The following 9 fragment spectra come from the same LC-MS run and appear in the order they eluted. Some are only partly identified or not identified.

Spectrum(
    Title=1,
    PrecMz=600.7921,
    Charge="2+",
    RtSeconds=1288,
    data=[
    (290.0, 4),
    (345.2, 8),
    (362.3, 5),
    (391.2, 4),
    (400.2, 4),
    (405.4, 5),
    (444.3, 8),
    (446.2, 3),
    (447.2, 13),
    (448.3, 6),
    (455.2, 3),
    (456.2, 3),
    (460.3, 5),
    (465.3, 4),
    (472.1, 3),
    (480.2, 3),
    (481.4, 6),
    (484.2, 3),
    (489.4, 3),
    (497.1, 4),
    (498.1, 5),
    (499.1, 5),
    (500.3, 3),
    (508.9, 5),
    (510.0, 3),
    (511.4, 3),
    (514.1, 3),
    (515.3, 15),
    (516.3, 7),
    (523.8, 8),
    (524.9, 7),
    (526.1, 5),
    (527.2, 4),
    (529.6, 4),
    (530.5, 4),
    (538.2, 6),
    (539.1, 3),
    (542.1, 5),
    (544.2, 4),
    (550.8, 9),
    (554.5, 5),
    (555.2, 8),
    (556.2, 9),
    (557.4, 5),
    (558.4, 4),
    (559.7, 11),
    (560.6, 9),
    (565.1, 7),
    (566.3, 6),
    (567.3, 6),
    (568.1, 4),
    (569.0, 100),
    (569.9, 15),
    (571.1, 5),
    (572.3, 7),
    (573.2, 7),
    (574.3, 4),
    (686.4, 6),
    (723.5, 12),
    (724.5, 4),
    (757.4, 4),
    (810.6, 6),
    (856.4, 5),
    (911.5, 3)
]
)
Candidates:
* [Formyl]-GGM[Oxidation]TSHAAVVAR | medium
Marked peaks:
290.0,b3
345.2,y3
391.2,b4
444.3,y4
447.2,y9-H2O++
515.3,y5
516.3,y5 iso1
686.4,b7
723.5,y7
724.5,y7 iso1
757.4,b8
856.4,b9
911.5,y9

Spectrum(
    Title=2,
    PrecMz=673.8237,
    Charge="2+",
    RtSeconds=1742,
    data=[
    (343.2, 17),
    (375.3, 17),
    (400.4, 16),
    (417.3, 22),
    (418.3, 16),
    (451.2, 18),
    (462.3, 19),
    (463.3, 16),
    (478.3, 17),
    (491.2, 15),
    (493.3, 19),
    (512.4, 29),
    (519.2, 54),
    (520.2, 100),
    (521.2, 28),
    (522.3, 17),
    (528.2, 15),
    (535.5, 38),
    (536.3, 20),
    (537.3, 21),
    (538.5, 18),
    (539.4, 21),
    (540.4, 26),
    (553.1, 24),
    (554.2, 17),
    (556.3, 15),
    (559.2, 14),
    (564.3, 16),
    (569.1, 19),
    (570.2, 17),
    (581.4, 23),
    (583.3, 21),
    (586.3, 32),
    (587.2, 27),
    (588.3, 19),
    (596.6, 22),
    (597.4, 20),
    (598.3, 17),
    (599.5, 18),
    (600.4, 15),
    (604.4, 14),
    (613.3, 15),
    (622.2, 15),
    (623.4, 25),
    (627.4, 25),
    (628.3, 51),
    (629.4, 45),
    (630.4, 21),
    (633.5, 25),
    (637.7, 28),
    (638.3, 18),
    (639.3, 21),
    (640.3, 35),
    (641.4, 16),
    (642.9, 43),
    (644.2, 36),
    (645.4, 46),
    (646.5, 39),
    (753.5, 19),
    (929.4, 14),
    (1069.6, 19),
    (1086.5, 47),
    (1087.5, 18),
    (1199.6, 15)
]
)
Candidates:
* FEDSNIQHDIK as its M+1 isotope | fairly high
Marked peaks:
375.3,y3
451.2,a4
512.4,y4
535.5,y9++
640.3,y5
641.4,y5 iso1
753.5,y6
1069.6,y9
1086.5,b9
1087.5,b9 iso1
1199.6,b10

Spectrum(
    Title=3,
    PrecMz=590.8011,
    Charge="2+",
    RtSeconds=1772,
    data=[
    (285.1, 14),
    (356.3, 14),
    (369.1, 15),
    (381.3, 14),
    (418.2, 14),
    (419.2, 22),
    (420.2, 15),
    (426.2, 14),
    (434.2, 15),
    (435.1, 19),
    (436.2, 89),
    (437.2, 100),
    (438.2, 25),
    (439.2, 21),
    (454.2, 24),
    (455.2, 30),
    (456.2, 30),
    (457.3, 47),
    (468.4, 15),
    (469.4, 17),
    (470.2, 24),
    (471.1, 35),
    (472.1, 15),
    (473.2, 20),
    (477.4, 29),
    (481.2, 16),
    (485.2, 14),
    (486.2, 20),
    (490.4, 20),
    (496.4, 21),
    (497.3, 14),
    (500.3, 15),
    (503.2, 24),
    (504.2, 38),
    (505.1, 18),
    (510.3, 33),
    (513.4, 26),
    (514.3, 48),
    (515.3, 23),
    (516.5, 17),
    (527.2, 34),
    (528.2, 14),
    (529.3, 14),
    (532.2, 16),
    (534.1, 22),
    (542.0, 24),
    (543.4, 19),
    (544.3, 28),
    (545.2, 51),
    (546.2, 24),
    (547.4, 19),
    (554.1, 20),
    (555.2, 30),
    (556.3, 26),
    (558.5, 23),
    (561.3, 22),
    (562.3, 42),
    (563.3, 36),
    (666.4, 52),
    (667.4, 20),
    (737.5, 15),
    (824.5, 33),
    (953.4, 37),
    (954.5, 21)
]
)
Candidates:
* LLESAGVEM[Oxidation]SK as its M+1 isotope | high
Marked peaks:
356.3,b3
381.3,y3
477.4,y9++
510.3,y4
514.3,b5
515.3,b5 iso1
666.4,y6
667.4,y6 iso1
737.5,y7
824.5,y8
953.4,y9
954.5,y9 iso1

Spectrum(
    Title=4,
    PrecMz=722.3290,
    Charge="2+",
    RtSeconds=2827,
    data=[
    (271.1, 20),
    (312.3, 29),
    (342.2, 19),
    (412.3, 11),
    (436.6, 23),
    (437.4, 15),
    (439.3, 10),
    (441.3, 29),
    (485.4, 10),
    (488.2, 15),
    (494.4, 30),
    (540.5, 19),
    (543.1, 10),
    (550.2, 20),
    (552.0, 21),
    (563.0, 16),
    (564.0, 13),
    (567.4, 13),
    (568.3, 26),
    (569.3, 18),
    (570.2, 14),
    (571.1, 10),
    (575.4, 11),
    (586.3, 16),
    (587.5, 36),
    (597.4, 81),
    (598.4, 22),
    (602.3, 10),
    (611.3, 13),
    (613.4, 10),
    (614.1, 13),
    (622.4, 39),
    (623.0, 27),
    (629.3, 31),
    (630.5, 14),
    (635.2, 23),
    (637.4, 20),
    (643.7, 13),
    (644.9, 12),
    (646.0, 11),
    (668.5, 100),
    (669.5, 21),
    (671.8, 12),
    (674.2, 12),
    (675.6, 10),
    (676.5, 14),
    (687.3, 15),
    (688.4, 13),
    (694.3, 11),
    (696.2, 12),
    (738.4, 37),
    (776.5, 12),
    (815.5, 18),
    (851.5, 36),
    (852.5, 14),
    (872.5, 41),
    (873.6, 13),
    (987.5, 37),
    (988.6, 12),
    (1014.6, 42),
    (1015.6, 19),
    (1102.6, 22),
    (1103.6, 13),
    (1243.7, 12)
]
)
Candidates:
* [Formyl]-ELADDGFAGVEHR | fairly high
Marked peaks:
271.1,b2
312.3,y2
342.2,b3
439.3,b4-H2O
441.3,y3
494.4,y9++
540.5,y4
552.0,y10++
587.5,y11++
597.4,y5
598.4,y5 iso1
611.3,b6-H2O
629.3,b6
630.5,b6 iso1
668.5,y6
669.5,y6 iso1
776.5,b7
815.5,y7
872.5,y8
873.6,y8 iso1
987.5,y9
988.6,y9 iso1
1102.6,y10
1103.6,y10 iso1

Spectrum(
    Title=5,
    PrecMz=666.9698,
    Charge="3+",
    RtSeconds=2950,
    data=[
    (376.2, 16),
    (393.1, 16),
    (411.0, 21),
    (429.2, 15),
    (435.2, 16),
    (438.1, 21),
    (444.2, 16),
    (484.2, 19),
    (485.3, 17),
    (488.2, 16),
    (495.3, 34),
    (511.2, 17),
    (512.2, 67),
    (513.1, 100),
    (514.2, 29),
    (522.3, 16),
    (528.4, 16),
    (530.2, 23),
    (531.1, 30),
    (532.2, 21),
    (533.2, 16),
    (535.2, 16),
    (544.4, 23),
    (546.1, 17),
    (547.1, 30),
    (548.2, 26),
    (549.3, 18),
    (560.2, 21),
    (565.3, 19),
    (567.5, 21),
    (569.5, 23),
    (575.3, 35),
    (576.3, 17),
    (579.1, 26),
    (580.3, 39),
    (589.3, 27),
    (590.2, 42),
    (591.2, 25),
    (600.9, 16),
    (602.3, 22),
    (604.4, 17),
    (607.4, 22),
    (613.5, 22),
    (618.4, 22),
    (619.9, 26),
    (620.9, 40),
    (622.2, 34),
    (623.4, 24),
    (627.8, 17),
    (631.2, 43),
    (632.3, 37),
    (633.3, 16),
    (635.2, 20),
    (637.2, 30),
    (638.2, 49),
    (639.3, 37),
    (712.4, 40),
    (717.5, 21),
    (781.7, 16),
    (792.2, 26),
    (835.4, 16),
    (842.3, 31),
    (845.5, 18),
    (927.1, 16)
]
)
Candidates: no peptide assigned

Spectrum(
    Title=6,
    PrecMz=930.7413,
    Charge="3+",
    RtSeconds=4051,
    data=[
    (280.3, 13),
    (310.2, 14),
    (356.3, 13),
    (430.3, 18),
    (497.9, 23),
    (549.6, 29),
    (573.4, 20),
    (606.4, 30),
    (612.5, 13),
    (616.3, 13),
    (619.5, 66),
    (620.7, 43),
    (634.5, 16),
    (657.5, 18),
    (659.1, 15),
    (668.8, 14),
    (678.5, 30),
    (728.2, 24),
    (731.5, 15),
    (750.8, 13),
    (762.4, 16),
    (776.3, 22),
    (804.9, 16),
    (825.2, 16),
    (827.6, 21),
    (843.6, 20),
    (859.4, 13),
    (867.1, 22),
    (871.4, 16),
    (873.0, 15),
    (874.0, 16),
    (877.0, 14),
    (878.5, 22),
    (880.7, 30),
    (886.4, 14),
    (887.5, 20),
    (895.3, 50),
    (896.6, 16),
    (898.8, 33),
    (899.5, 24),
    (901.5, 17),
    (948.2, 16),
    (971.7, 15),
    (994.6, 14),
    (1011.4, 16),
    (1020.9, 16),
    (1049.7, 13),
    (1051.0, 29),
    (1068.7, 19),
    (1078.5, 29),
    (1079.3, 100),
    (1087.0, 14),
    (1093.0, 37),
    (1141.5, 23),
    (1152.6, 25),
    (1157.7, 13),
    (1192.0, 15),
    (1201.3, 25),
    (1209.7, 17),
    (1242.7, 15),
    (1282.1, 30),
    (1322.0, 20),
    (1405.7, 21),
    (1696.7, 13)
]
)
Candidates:
* EIDEFPAQLNYDNVM[Oxidation]DEMPFAER as its M+1 isotope | medium
* EIDEFPAQLNYDNVMDEM[Oxidation]PFAER as its M+1 isotope | very low
The site of the modification is ambiguous.
Marked peaks, assuming the first:
310.2,y5++
497.9,y8++
616.3,b5-H2O
619.5,y5
825.2,b14++
874.0,y14++
898.8,b15++
994.6,y16++ or y8
1011.4,b17-H2O++
1020.9,b17++ or y17-H2O++
1078.5,y18++
1141.5,y9
1157.7,b10

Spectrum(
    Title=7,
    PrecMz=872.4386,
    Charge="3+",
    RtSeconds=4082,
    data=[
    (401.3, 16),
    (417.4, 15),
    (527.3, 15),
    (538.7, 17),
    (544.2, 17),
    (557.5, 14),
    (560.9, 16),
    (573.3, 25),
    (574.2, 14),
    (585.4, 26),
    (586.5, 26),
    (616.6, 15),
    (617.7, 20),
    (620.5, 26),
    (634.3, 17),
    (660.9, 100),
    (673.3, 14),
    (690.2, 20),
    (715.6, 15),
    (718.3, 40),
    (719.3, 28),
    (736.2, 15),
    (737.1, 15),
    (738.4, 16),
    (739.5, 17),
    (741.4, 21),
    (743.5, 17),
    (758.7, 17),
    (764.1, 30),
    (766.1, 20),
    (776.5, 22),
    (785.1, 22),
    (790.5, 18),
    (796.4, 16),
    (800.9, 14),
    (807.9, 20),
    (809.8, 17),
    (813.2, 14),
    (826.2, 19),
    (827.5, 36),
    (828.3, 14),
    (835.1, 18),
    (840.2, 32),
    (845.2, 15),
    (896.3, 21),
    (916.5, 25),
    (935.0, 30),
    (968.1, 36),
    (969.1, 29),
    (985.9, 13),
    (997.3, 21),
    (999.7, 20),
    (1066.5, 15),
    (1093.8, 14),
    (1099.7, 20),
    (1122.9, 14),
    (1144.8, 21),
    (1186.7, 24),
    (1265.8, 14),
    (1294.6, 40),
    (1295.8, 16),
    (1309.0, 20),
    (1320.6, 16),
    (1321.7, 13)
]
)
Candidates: no reliable match

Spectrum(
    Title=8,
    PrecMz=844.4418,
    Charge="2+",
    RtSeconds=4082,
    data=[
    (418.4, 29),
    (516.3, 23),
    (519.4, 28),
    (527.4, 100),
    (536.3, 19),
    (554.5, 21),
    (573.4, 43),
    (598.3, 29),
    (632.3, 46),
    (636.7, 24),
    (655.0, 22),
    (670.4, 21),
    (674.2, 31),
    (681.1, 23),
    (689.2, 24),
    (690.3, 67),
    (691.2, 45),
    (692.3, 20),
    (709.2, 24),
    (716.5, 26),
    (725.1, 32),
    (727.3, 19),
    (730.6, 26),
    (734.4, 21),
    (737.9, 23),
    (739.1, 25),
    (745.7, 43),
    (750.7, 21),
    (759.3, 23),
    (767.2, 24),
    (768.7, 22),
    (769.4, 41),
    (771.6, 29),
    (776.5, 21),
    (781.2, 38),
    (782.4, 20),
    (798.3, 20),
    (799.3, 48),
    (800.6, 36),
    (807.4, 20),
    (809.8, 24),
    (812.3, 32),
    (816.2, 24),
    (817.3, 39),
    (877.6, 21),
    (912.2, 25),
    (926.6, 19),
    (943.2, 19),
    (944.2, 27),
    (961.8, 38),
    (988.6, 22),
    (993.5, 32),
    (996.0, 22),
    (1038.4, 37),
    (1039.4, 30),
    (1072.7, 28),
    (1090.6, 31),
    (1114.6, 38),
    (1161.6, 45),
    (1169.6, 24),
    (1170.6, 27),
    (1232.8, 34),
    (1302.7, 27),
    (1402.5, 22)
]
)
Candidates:
* [Formyl]-LADQAAEDTILTTGIK | low
Marked peaks:
418.4,y4
519.4,y5
527.4,b5
598.3,b6
632.3,y6
681.1,y13++
727.3,b7
745.7,y7
926.6,b9-NH3
961.8,y9
1072.7,y10-H2O
1090.6,y10
1161.6,y11
1169.6,b11
1232.8,y12

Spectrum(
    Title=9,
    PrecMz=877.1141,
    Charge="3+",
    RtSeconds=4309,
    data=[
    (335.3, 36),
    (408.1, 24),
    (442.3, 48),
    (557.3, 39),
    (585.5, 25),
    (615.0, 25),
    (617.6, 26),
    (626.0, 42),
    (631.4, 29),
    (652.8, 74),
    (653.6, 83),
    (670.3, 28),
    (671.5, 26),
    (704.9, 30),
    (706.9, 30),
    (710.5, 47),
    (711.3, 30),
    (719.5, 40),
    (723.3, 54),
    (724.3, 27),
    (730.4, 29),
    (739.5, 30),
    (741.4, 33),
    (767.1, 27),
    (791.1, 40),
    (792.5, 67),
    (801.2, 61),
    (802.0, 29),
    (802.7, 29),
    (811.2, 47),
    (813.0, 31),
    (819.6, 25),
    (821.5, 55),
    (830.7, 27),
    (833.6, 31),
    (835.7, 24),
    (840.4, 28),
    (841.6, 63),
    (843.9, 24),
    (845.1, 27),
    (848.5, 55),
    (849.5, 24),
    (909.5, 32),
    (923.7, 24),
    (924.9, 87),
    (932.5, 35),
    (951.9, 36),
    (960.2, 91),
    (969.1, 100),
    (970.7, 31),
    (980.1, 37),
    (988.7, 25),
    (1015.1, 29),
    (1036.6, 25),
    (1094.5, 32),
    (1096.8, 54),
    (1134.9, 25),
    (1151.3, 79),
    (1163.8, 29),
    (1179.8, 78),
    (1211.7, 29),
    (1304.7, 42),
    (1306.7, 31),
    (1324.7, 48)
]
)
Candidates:
* AVETPLVTEGVDIPDGYMALDIGPR as its M+1 isotope | fairly high
Marked peaks:
442.3,y4
557.3,y5
652.8,y12++
670.3,y6
710.5,b7
741.4,y7
767.1,y14++
845.1,y16++
909.5,y17++
960.2,y18++
980.1,b19++
1036.6,b20++
1094.5,b21++
1211.7,b12
1304.7,y12
1324.7,b13

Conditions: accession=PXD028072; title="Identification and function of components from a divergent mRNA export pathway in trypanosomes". The sample comes from Trypanosoma cruzi Dm28c. Enzyme: trypsin. The data come from LTQ Orbitrap XL ETD. Fragment masses are of low resolution, good to about 0.5 m/z.